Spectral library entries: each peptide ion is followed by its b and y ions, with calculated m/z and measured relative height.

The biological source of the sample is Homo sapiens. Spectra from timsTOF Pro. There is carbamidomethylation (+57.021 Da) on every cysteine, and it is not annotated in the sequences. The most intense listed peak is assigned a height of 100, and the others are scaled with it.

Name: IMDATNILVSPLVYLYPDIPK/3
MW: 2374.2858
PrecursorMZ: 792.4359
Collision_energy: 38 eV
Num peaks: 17
357.250 61 y3
431.196 44 b4
554.308 60 y9++
569.329 28 y5
646.286 47 b6
732.393 100 y6
759.371 69 b7
845.477 32 y7
872.455 42 b8
971.523 40 b9
1008.540 22 y8
1058.555 33 b10
1107.609 7 y9
1155.608 60 b11
1220.693 39 y10
1268.692 47 b12
1317.745 61 y11

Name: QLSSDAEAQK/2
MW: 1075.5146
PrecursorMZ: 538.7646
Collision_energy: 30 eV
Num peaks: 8
275.171 54 y2
346.208 63 y3
475.251 70 y4
546.288 53 y5
661.315 100 y6
731.321 13 b7
748.347 70 y7
835.379 42 y8

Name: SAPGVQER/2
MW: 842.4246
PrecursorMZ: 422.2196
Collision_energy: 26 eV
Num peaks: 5
432.220 16 y3
531.289 57 y4
540.278 25 b6
588.310 100 y5
685.363 45 y6

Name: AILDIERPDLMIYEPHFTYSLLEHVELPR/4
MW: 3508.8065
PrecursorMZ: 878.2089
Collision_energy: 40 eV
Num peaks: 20
413.239 71 b4
514.298 98 y4
613.367 29 y5
655.366 47 b6
728.893 64 y12++
750.426 30 y6
870.957 50 y14++
879.468 100 y7
919.483 51 y15++
953.990 25 b16++
984.005 76 y16++
1023.547 35 b9
1065.536 15 y17++
1136.631 38 b10
1259.638 66 b21++
1380.701 41 b23++
1380.755 26 b12
1456.779 53 y12
1543.819 41 b13
1672.861 60 b14

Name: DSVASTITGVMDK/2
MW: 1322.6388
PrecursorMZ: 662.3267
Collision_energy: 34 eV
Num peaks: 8
393.180 46 y3
549.270 100 y5
650.318 73 y6
674.336 60 b7
763.402 91 y7
864.450 62 y8
951.482 41 y9
1022.519 41 y10

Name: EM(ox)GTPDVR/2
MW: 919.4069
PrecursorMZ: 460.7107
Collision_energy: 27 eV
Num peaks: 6
274.187 100 y2
389.214 22 y3
486.267 65 y4
587.315 24 y5
644.336 66 y6
791.372 18 y7

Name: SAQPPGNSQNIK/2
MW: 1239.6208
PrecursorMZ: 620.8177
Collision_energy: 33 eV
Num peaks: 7
287.135 100 b3
502.298 46 y4
703.373 33 y6
760.395 35 y7
857.448 28 y8
954.500 57 y9
1082.559 40 y10

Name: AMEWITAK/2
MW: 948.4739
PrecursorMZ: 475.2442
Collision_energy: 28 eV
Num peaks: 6
319.198 50 y3
432.282 35 y4
518.207 36 b4
618.361 69 y5
747.404 100 y6
878.444 4 y7